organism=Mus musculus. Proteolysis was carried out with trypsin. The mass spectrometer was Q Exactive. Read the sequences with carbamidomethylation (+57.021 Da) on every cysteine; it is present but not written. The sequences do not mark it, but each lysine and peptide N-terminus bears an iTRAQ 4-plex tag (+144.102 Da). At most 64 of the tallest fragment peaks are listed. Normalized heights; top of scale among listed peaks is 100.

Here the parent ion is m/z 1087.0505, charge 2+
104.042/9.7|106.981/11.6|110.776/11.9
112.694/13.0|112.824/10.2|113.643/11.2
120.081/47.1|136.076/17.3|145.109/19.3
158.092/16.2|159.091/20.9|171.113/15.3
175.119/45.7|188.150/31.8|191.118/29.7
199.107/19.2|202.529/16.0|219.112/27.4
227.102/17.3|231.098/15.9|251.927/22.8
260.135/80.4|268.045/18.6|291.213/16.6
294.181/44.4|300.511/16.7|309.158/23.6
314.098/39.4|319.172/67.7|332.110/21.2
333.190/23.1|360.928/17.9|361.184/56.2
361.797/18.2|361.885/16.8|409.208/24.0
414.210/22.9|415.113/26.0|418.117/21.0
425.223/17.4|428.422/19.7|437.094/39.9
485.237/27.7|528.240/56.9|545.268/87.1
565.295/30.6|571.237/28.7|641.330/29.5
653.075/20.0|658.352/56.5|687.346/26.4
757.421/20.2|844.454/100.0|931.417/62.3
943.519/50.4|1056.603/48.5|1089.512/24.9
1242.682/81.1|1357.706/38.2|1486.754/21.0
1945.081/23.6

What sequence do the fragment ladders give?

The neutral mass is 2172.086 Da for the 2+ precursor at m/z 1087.0505.

Series: y; read from: C-terminus; start: water plus a proton (19.018):
y1 175.119: +156.101 = R
y3 319.172: +144.053 = a gap that fits G + S (order open)
y5 545.268: +226.096 = a gap that fits E + P (order open)
y6 658.352: +113.084 = L/I
y7 757.421: +99.069 = V
y8 844.454: +87.033 = S
y9 943.519: +99.065 = V
y10 1056.603: +113.084 = L/I
y11 1242.682: +186.079 = W
y12 1357.706: +115.024 = D
y13 1486.754: +129.048 = E
The whole peptide (MH+) lies 686.34 above the last y ion, matching a gap, not read here

b ladder as read from the N-terminus, with a proton (1.007) as the base:
b1 260.135: +259.128 = D with the terminal +144.10
b2 361.184: +101.049 = T
b 687.346: +326.162 = a gap, not read here
b 931.417: +244.071 = a gap that fits D + E, or M(+15.99) + P (order open)

These singly charged ions give only part of the sequence: DT(326.162 Da)EDWLVSVL(226.096 Da)(144.053 Da)R. Mass does not tell L from I, so L stands for either.

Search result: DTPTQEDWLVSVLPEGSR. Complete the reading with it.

- PTQ: calculated 326.159, observed 326.162
- PE: calculated 226.095, observed 226.096
- GS: calculated 144.053, observed 144.053
Calculated mass 2172.082 Da; observed 2172.086 Da.

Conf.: high
Annotated peaks: 175.119: y1, 319.172: y3, 545.268: y5, 658.352: y6, 757.421: y7, 844.454: y8, 943.519: y9, 1056.603: y10, 1242.682: y11, 1357.706: y12, 1486.754: y13, 260.135: b1, 361.184: b2, 687.346: b5, 931.417: b7, 158.092: y1-NH3, 528.240: y5-NH3, 641.330: y6-NH3, 333.190: a2, 171.113: internal-TP-CO, 199.107: internal-TP, 227.102: internal-PE, 571.237: internal-PTQED, 159.091: Imm-W, 145.109: tag ion